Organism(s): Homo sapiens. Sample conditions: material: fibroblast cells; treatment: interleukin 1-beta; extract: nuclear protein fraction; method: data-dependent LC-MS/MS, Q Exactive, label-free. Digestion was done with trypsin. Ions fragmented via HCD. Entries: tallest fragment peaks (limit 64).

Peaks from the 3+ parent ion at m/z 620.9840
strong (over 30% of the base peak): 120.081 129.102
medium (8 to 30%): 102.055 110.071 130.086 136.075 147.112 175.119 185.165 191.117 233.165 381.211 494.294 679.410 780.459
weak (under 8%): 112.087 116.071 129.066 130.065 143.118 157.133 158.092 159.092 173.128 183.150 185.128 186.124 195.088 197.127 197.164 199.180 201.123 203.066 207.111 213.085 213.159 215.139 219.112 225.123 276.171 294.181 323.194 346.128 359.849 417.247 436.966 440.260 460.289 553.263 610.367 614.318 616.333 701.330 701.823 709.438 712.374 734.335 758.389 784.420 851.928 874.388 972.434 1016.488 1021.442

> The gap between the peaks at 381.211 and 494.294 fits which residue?
Peak-to-peak difference 113.083; matches leucine or isoleucine (L/I), residue mass 113.084.

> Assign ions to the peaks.
  129.102 y1-H2O
  120.081 imm(F)
  191.117 a2
  147.112 y1
  780.459 y7
  130.086 y1-NH3
  381.211 y3
  102.055 imm(E)
  679.410 y6
  494.294 y4
  701.330 y12^2+
  276.171 y2-H2O
  460.289 b4
  294.181 y2
  219.112 b2

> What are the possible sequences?
AFKLFDDDETGKISFK 99%

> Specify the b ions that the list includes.
b2 and b4.

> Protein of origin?
Centrin-2 (CETN2, P41208), residues 109 to 124.

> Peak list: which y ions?
y1, y2, y3, y4, y6, y7 and y12.